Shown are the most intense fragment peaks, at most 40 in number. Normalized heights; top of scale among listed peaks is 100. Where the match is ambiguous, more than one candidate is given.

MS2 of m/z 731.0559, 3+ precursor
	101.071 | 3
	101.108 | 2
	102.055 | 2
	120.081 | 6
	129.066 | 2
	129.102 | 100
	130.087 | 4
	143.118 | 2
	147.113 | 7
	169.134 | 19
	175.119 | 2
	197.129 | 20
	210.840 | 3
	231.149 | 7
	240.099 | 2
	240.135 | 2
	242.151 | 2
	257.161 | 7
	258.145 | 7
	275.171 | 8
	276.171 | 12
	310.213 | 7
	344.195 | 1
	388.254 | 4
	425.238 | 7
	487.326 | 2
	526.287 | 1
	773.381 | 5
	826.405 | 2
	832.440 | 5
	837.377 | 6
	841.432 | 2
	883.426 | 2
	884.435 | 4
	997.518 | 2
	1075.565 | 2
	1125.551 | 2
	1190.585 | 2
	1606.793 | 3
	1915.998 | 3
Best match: KFPVLN(+0.98)TSIDDKTDEVIQK (confidence 85%)
PTMs: deamidation on N6
Elemental formula: C97H159N23O34
Theoretical neutral mass: 2190.1420 Da
Mass error: +1.8 ppm
Intensity explained: 69%
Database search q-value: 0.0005
From protein: Dihydrolipoyllysine-residue acetyltransferase component of pyruvate dehydrogenase complex (pdhC, P21883)
Location: 283-301
Organism: Bacillus subtilis
Measured neutral mass: 2190.146 Da
Residues the ladder does not order: K1-F2, P3-L5, N6-I9, D11-K12, T13-E15
Peaks accounted for:
- y1-H2O, 129.102
- b2, 276.171
- y2, 275.171
- y1, 147.113
- internal-PVL, 310.213
- y2-NH3, 258.145
- y2-H2O, 257.161
- internal-PVLN(+0.98), 425.238
- immonium F, 120.081
- y7, 832.440
- y3, 388.254
- y1-NH3, 130.087
- immonium Q, 101.071
- y14, 1606.793
- y17, 1915.998
- y10, 1190.585
- a1, 101.108
- immonium E, 102.055
- y9, 1075.565
- y4, 487.326
- internal-PVLN(+0.98)T, 526.287
- internal-FPV, 344.195

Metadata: The sample derives from Bacillus subtilis subsp. subtilis str. 168. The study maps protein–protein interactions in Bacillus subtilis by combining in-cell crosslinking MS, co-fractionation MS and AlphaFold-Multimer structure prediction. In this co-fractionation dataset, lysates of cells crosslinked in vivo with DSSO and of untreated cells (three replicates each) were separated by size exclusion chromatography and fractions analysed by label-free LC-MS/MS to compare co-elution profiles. Protein cleavage by trypsin. The instrument was Q Exactive.